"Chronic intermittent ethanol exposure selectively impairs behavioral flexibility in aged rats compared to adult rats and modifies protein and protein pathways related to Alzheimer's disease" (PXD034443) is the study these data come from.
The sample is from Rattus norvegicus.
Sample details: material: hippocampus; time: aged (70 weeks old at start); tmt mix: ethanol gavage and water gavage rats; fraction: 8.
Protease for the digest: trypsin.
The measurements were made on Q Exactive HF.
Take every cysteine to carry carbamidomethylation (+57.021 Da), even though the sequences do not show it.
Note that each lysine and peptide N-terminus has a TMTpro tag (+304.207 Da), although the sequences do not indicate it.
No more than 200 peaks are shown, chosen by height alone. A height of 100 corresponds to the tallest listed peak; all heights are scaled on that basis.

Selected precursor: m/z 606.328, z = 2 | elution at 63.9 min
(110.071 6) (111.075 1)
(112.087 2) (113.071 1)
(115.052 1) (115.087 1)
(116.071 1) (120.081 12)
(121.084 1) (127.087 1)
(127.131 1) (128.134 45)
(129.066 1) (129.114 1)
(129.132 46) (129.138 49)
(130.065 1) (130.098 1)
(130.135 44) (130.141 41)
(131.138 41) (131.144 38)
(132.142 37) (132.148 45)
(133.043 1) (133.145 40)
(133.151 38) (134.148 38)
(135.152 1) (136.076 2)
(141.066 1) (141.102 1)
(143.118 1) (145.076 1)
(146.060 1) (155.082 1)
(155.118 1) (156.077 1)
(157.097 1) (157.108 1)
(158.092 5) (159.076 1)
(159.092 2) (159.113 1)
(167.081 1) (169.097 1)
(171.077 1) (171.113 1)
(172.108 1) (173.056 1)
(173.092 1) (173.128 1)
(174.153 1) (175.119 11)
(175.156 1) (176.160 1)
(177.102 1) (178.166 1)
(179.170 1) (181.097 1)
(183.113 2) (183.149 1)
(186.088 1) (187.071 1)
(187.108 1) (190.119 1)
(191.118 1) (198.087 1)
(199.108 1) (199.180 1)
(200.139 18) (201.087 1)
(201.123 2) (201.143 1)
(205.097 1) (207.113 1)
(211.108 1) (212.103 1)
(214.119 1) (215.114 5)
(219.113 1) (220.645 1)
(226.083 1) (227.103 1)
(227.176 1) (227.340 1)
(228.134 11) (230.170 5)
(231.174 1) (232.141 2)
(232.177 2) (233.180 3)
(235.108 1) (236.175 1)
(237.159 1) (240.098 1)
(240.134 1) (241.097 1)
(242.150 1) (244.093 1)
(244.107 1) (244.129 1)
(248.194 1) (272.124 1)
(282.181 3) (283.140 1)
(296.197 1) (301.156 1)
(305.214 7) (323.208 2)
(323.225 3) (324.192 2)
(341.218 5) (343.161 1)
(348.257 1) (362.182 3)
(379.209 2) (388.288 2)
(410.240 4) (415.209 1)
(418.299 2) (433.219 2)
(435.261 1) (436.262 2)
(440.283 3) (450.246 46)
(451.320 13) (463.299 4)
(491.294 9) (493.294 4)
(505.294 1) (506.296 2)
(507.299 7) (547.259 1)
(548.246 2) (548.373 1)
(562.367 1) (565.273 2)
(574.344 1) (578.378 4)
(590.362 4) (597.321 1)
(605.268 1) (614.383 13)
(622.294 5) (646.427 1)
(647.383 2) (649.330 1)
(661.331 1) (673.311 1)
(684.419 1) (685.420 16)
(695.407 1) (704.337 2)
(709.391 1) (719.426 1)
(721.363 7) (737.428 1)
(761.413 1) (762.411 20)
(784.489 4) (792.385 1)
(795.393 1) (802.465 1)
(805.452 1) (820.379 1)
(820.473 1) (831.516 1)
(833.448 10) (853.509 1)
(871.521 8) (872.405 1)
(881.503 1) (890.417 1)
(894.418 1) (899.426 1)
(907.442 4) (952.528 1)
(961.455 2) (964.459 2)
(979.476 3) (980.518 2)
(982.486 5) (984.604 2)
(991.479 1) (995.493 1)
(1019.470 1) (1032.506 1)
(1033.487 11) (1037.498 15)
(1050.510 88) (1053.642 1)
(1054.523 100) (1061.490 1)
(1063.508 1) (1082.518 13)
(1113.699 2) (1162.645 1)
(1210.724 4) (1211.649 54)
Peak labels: 1211.649 [prec]; 129.138 [tag reporter]; 129.132 [tag reporter]; 450.246 [y4]; 132.148 [tag reporter]; 128.134 [tag reporter]; 130.135 [tag reporter]; 131.138 [tag reporter]; 130.141 [tag reporter]; 133.145 [tag reporter]; 134.148 [tag reporter]; 133.151 [tag reporter]; 131.144 [tag reporter]; 132.142 [tag reporter]; 762.411 [b4]; 120.081 [immonium F]; 175.119 [y1]; 833.448 [b5]; 491.294 [b1]; 721.363 [y7]; 305.214 [tag ion]; 158.092 [y1-NH3]; 622.294 [y6]; 215.114 [y2-NH3]; 590.362 [b2]; 463.299 [a1]; 362.182 [y3-NH3]; 112.087 [immonium R-NH3]; 159.092 [immonium W]; 379.209 [y3]; 232.141 [y2]; 647.383 [b3]; 565.273 [y5]; 704.337 [y7-NH3]; 980.518 [b6]; 548.246 [y5-NH3]; 433.219 [y4-NH3]; 805.452 [a5]; 272.124 [int. VGD]; 343.161 [int. VGDA]; 244.093 [int. GDA]; 157.108 [y1-H2O]; 283.140 [y5^2+]; 562.367 [a2]; 547.259 [y5-H2O]; 952.528 [a6]; 597.321 [prec-H2O^2+]; 121.084 [immonium F isotope]; 127.131 [tag reporter]; 129.114 [immonium R]; 135.152 [tag reporter]
Possible identities:
  WVGDAFGR [0.99]
Mods: only the fixed ones
Chemical formula: C50[13C]7H83N13[15N]2O14
Calculated monoisotopic mass: 1210.6419 Da
Explained intensity: 62%
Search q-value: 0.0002
Precursor neutral mass: 1210.641 Da
Residues the ladder does not order: none